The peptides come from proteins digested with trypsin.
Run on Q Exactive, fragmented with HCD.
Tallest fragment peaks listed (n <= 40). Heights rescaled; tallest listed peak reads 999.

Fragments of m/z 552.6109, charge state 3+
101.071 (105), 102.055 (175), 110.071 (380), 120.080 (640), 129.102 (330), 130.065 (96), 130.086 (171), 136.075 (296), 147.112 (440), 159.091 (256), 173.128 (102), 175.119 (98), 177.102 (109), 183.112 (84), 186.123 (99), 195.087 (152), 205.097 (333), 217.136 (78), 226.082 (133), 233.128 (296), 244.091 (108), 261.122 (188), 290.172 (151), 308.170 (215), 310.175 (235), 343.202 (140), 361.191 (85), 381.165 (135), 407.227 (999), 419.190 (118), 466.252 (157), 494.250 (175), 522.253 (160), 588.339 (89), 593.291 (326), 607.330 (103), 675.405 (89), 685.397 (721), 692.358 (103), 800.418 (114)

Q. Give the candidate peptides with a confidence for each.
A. IGHWINENVADPYK
Assignment confidence: confident

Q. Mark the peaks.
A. imm(E) 102.055; imm(H) 110.071; y1-H2O 129.102; y1-NH3 130.086; imm(Y) 136.075; y1 147.112; imm(W) 159.091; int(GH) 195.087; int(NE-H2O) 226.082; int(PY-CO) 233.128; int(NE) 244.091; int(PY) 261.122; b3 308.170; y2 310.175; b6²⁺ 361.191; int(GHW) 381.165; y3 407.227; a4 466.252; b4 494.250; y4 522.253; y5 593.291; b5 607.330; y6 692.358

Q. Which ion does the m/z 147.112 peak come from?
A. You are looking at y1 at m/z 147.112, which corresponds to the last residue (K), charge 1+.

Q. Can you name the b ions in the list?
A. b3, b4, b5 and b6.